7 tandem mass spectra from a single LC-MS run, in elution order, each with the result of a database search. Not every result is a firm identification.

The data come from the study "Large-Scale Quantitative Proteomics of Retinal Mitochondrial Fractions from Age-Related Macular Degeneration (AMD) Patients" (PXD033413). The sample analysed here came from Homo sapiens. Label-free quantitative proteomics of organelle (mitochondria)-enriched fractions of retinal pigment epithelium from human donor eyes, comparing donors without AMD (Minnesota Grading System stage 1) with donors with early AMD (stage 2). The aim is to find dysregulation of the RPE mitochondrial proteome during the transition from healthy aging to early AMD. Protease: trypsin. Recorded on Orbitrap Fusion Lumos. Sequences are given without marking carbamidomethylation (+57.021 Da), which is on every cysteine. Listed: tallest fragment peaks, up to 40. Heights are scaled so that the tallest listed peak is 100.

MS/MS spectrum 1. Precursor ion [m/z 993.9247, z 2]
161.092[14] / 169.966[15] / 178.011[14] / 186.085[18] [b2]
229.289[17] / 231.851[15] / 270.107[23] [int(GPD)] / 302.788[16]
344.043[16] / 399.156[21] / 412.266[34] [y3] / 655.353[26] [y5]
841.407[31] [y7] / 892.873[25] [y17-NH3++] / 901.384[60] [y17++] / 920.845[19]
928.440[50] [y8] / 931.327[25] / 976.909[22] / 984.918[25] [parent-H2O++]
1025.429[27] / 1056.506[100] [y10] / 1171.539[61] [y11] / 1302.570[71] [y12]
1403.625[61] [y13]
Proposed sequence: GQGPDETMDGASGENEHKK
Confidence: almost certain, 99%
Modifications: none | Chemical formula: C78H123N25O34S

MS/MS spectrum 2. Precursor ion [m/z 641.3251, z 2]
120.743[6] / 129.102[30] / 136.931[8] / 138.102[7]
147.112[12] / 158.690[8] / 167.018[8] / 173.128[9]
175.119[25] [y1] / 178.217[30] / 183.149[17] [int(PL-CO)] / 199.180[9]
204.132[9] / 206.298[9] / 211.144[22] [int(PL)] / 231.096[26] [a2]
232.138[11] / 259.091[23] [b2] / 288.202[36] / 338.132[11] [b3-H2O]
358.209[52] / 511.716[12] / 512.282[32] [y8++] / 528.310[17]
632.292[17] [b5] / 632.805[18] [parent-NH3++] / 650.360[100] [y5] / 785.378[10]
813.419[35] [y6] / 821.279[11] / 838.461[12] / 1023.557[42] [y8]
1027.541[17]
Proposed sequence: EEPLYPSYKR
Confidence: highly likely, 90%
Modifications: none | Chemical formula: C59H88N14O18

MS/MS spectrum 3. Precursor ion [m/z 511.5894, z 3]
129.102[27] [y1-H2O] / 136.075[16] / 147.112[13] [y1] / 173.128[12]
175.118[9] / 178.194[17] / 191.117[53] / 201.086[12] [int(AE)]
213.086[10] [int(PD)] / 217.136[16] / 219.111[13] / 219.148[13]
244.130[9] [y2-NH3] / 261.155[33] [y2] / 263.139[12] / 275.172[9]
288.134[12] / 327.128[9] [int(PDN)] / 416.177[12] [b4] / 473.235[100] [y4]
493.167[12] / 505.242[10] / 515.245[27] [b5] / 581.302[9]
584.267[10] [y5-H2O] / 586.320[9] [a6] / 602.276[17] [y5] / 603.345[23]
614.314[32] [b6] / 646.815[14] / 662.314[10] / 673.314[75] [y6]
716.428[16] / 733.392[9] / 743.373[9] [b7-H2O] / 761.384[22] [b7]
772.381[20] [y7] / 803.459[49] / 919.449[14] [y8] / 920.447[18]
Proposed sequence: TGQEVVFVAEPDNK
Confidence: almost certain, 99%
Modifications: none | Chemical formula: C67H105N17O24

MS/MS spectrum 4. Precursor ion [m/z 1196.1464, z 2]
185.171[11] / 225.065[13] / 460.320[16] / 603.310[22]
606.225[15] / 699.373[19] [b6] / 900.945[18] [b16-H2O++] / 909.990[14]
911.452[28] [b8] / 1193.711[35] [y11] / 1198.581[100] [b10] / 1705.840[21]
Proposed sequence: VREVSQPDWTPPPEVTLVLTK
Confidence: about even, 60%

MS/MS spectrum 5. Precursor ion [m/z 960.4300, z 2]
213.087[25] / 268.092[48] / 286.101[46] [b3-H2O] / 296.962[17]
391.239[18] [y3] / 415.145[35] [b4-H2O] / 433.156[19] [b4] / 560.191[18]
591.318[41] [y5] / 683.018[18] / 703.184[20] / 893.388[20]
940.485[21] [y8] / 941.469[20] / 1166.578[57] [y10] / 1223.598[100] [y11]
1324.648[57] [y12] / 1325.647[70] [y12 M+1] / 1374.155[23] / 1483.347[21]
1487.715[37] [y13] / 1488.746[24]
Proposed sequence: DSTEYTGPESYVAEMIK
Confidence: highly likely, 90%
Modifications: none | Chemical formula: C83H126N18O32S

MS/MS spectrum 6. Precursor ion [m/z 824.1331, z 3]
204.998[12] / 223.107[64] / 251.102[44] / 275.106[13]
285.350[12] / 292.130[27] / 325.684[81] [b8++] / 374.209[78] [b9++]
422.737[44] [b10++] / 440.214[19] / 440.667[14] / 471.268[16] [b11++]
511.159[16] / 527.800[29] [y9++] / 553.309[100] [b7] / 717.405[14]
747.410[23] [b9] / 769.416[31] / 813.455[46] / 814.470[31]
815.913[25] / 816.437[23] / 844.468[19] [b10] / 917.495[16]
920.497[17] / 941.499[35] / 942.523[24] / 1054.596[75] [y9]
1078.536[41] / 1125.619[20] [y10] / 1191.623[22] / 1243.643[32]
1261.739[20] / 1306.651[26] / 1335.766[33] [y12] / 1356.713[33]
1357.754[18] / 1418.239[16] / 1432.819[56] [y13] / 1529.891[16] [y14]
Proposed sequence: KGGAPAAPPPPPPPLAPPLIMENLK
Confidence: highly likely, 90%
Modifications: none | Chemical formula: C116H188N28O29S

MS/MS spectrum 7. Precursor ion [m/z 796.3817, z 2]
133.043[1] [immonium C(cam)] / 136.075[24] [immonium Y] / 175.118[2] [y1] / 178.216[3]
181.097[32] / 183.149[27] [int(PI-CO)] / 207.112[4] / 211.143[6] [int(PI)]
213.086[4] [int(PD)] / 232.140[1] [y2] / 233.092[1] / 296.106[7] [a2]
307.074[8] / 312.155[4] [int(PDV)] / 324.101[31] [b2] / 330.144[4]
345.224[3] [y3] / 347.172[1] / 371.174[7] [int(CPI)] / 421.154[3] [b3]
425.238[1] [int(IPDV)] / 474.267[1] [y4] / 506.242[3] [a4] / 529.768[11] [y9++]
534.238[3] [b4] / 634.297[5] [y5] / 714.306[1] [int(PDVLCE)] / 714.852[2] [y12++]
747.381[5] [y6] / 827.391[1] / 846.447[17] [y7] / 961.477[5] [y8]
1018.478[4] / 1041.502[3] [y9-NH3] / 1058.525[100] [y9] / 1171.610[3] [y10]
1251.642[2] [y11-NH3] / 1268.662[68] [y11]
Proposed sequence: YCPIPDVLCELGR
Confidence: almost certain, 99%
Modifications: only the fixed ones | Chemical formula: C69H110N18O21S2